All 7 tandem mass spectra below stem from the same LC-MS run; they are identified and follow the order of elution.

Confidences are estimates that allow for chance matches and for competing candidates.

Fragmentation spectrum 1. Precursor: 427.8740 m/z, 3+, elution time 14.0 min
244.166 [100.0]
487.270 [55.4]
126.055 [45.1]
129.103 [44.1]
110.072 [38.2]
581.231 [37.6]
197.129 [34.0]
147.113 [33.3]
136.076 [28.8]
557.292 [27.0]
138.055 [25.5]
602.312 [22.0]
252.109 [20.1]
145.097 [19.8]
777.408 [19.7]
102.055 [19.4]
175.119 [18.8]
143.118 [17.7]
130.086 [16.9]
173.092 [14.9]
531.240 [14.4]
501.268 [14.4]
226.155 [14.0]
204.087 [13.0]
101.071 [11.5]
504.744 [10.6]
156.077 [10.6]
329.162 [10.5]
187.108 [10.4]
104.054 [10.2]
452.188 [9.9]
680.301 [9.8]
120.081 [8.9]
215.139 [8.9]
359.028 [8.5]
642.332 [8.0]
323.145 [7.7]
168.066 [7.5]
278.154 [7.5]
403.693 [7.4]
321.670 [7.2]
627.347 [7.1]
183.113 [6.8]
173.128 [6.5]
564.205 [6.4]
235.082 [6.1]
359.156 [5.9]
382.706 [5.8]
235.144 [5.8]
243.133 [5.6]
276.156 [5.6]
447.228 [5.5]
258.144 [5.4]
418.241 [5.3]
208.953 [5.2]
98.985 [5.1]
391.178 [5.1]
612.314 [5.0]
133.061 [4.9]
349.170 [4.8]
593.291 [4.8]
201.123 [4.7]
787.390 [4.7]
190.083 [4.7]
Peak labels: 147.113: y1 +K | 244.166: y2 +P | 501.268: y5 +AAD | 602.312: y6 +T | 252.109: b2 +NH | 323.145: b3 +A | 452.188: b4 +E | 581.231: b5 +E | 680.301: b6 +V | 391.178: b7 2+ +T | 129.103: y1-H2O | 130.086: y1-NH3 | 226.155: y2-H2O | 235.082: b2-NH3 | 564.205: b5-NH3 | 359.156: int TAAD | 102.055: E immonium | 110.072: H immonium
Proposed peptide: NHAEEVTAADPK
Conf.: very strong

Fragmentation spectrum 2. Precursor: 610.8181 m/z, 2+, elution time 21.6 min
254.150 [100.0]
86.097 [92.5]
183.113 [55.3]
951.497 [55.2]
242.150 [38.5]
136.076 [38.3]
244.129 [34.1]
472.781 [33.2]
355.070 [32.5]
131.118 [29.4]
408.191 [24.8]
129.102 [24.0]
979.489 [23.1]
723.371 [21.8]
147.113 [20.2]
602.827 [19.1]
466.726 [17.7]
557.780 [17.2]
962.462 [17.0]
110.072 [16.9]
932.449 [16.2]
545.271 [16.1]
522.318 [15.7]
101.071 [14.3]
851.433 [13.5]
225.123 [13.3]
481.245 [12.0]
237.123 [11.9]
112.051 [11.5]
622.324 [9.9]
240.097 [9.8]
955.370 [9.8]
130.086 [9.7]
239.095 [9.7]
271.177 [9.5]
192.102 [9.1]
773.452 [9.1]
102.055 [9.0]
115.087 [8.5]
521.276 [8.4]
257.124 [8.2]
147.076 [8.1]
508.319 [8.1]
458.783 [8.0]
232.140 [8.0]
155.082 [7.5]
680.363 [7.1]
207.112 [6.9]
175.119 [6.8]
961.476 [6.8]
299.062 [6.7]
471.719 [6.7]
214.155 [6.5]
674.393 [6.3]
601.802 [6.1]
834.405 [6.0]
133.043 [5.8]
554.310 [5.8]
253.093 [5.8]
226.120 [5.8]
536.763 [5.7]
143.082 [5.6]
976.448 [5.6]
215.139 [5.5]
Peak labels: 147.113: y1 +K | 408.191: y3 +C[+57.0215]T | 521.276: y4 +I | 622.324: y5 +T | 723.371: y6 +T | 851.433: y7 +Q | 979.489: y8 +Q | 242.150: b2 +IQ | 129.102: y1-H2O | 130.086: y1-NH3 | 834.405: y7-NH3 | 961.476: y8-H2O | 962.462: y8-NH3 | 545.271: y9-H2O 2+ | 225.123: b2-NH3 | 481.245: b4-NH3 | 214.155: a2 | 86.097: L/I immonium | 101.071: Q immonium | 133.043: C(cam) immonium
Proposed peptide: IQQQTTIC[+57.0215]TK
Conf.: very strong

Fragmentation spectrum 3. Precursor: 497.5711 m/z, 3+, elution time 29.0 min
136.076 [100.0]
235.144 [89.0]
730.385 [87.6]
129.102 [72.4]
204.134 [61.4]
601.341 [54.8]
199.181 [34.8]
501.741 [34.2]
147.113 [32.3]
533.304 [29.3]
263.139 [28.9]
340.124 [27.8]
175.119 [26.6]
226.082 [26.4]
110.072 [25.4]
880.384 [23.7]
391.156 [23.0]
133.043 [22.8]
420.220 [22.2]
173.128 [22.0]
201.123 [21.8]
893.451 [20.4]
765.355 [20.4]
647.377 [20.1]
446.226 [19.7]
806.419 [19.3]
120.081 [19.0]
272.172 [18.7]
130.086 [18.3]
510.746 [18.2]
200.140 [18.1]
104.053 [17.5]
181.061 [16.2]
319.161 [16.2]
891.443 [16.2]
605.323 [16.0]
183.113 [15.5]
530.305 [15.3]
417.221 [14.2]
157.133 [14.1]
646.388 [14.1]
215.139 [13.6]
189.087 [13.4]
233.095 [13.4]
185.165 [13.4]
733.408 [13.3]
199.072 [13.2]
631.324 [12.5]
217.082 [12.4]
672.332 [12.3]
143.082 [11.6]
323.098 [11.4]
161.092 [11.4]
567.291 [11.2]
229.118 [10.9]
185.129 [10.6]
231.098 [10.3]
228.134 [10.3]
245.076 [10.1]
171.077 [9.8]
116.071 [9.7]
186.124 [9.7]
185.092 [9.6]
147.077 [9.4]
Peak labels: 147.113: y1 +K | 204.134: y2 +G | 319.161: y3 +D | 647.377: y6 +SLK | 891.443: y8 +DE | 446.226: y8 2+ | 510.746: y9 2+ +E | 567.291: y10 2+ +L | 129.102: y1-H2O | 130.086: y1-NH3 | 186.124: y2-H2O | 501.741: y9-H2O 2+ | 672.332: y12-H2O 2+ | 226.082: b2-H2O | 340.124: b3-H2O
Proposed peptide: ENNLEDESLKDGK
Conf.: strong

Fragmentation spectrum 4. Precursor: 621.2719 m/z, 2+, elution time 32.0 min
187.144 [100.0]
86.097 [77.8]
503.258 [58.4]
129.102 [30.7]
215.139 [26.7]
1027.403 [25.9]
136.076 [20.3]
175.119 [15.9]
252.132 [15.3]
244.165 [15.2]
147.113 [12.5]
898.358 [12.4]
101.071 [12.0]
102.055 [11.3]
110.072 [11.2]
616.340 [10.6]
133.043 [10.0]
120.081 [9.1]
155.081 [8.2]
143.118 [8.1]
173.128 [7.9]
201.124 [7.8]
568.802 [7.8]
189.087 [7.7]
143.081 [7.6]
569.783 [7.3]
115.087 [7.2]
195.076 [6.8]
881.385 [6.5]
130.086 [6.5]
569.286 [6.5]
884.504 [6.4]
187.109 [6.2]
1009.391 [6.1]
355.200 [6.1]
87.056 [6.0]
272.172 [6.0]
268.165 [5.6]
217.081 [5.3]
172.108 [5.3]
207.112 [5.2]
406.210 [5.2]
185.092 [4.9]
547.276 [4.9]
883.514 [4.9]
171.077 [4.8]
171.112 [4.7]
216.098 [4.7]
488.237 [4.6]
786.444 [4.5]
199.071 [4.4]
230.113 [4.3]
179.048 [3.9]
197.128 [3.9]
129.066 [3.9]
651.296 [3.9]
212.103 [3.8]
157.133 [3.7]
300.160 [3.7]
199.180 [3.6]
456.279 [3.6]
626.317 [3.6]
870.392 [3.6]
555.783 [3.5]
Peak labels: 147.113: y1 +K | 244.165: y2 +P | 488.237: y4 +DE | 651.296: y5 +Y | 898.358: y7 +SC[+57.0215] | 1027.403: y8 +E | 215.139: b2 +TI | 129.102: y1-H2O | 130.086: y1-NH3 | 355.200: y3-H2O | 1009.391: y8-H2O | 197.128: b2-H2O | 187.144: a2 | 189.087: int ES-CO | 199.071: int ES-H2O | 217.081: int ES | 86.097: L/I immonium | 102.055: E immonium | 133.043: C(cam) immonium | 136.076: Y immonium
Proposed peptide: TIESC[+57.0215]YDEPK
Conf.: very strong

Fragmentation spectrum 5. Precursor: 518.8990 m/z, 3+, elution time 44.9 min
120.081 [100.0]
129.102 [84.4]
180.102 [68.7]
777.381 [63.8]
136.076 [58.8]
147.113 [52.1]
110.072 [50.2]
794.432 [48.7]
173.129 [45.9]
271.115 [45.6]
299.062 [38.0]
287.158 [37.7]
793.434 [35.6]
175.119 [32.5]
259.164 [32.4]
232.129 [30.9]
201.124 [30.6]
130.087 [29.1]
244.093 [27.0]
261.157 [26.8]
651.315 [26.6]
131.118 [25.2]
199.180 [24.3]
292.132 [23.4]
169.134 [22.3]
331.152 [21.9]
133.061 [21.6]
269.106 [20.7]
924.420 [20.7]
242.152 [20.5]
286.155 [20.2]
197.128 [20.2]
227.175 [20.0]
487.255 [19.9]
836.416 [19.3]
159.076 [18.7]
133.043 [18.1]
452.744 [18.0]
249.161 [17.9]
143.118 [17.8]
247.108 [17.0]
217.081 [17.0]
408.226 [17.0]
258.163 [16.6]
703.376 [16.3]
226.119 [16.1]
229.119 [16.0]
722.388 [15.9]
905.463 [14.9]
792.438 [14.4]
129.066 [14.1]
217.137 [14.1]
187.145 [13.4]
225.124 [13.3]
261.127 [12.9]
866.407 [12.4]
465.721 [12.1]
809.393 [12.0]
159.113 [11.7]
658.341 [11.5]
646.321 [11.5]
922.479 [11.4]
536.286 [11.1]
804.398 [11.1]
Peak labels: 147.113: y1 +K | 261.157: y2 +N | 408.226: y3 +F | 536.286: y4 +Q | 651.315: y5 +D | 809.393: y7 +GT | 866.407: y8 +G | 129.102: y1-H2O | 130.087: y1-NH3 | 217.137: a2 | 110.072: H immonium | 120.081: F immonium | 133.043: C(cam) immonium
Proposed peptide: IMHC[+57.0215]FGGTDQFNK
Conf.: very strong

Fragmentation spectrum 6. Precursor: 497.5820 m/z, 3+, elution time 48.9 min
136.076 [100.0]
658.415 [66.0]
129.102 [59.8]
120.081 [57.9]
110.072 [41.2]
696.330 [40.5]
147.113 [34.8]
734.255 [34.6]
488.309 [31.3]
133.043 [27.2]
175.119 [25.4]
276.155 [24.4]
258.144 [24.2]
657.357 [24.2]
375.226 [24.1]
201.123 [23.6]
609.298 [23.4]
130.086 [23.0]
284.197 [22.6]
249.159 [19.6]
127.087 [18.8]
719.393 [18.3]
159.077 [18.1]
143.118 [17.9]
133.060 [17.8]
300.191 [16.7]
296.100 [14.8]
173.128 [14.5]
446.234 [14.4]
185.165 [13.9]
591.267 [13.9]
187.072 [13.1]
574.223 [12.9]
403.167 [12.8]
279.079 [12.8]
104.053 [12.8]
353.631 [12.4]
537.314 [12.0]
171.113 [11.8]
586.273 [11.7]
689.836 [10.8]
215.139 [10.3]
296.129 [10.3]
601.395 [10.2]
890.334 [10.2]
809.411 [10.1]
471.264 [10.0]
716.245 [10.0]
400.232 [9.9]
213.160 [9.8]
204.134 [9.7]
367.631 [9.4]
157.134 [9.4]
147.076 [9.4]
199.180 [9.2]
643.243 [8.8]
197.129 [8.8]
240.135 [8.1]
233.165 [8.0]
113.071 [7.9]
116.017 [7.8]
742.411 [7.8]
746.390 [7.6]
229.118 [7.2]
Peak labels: 147.113: y1 +K | 276.155: y2 +E | 375.226: y3 +V | 488.309: y4 +L | 601.395: y5 +L | 658.415: y6 +G | 574.223: b5 | 734.255: b6 +C[+57.0215] | 367.631: b6 2+ | 890.334: b8 +VG | 129.102: y1-H2O | 130.086: y1-NH3 | 258.144: y2-H2O | 716.245: b6-H2O | 284.197: int GLL | 110.072: H immonium | 133.043: C(cam) immonium | 136.076: Y immonium
Proposed peptide: YGHTDC[+57.0215]VGLLVEK
Conf.: very strong

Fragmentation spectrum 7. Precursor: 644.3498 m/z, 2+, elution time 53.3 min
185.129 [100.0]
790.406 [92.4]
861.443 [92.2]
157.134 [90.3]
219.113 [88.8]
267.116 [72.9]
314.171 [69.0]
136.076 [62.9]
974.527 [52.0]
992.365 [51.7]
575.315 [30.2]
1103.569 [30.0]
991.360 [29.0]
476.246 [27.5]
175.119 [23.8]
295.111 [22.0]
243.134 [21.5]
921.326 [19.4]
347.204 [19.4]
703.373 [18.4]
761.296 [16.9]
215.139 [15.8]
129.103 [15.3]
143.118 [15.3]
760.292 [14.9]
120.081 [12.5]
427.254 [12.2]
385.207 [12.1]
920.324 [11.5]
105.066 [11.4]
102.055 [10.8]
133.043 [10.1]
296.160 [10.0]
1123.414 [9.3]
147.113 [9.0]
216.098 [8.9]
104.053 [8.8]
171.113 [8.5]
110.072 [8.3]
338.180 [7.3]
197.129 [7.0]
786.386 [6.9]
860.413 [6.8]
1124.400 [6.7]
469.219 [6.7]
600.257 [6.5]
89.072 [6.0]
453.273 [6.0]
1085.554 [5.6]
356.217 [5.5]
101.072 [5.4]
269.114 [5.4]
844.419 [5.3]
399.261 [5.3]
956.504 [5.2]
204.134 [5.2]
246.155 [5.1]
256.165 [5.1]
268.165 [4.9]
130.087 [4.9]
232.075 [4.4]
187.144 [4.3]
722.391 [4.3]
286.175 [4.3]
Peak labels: 175.119: y1 +R | 246.155: y2 +A | 347.204: y3 +T | 476.246: y4 +E | 575.315: y5 +V | 703.373: y6 +Q | 790.406: y7 +S | 861.443: y8 +A | 974.527: y9 +L | 1103.569: y10 +E | 185.129: b2 +AL | 314.171: b3 +E | 427.254: b4 +L | 844.419: y8-NH3 | 1085.554: y10-H2O | 296.160: b3-H2O | 157.134: a2 | 286.175: a3 | 399.261: a4 | 215.139: int LE-CO | 216.098: int SQ | 243.134: int LE | 356.217: int LEL | 101.072: Q immonium | 102.055: E immonium
Proposed peptide: ALELASQVETAR
Conf.: very strong

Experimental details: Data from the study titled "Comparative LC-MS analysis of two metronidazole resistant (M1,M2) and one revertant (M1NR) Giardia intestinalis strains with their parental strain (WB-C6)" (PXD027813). Biological source: Giardia lamblia ATCC 50803. Conditions of this sample: material: trophozoite cells; medium: TYI-S-33; strain: WB-C6; genotype: parental, metronidazole sensitive. Digestion was done with trypsin. The instrument in this experiment was Q Exactive Plus; ions were fragmented by HCD.